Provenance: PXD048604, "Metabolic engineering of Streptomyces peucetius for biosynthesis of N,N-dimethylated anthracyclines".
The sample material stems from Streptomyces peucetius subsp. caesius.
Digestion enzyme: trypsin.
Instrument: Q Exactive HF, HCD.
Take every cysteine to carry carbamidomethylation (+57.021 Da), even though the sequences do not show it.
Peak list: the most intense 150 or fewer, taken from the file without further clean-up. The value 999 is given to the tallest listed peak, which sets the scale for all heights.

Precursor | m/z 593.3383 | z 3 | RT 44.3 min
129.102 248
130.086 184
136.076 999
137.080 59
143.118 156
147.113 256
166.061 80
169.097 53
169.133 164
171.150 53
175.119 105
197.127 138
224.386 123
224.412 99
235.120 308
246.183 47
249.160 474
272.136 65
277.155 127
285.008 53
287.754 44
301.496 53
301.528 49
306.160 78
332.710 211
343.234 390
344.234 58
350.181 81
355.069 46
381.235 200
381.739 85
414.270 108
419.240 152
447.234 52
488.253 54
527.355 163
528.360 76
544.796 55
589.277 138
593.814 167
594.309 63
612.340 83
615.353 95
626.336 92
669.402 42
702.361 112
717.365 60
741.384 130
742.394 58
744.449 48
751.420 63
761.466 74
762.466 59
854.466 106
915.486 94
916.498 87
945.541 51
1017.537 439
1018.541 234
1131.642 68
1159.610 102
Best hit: YLELLNRDPHLAPVK
Est. probability: 98%
PTMs: none; Elemental formula: C82H132N22O22; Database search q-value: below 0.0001; Precursor neutral mass: 1776.993 Da; Order taken from the database: Y1-L2, E3-D8
Identified fragments:
mz,ion
129.102,y1-H2O
130.086,y1-NH3
136.076,Imm-Y
137.080,Imm-Y+i
147.113,y1
169.097,internal-AP
169.133,internal-PV-CO
197.127,internal-PV
235.120,internal-PH
246.183,y2
249.160,a2
272.136,internal-RD
277.155,b2
332.710,y6^2
343.234,y3
344.234,y3+i
381.235,y7^2
381.739,y7^2+i
414.270,y4
419.240,internal-PHLA
527.355,y5
528.360,y5+i
626.336,b10^2
744.449,y7-NH3
751.420,y13^2
761.466,y7
762.466,y7+i
1017.537,b8
1018.541,b8+i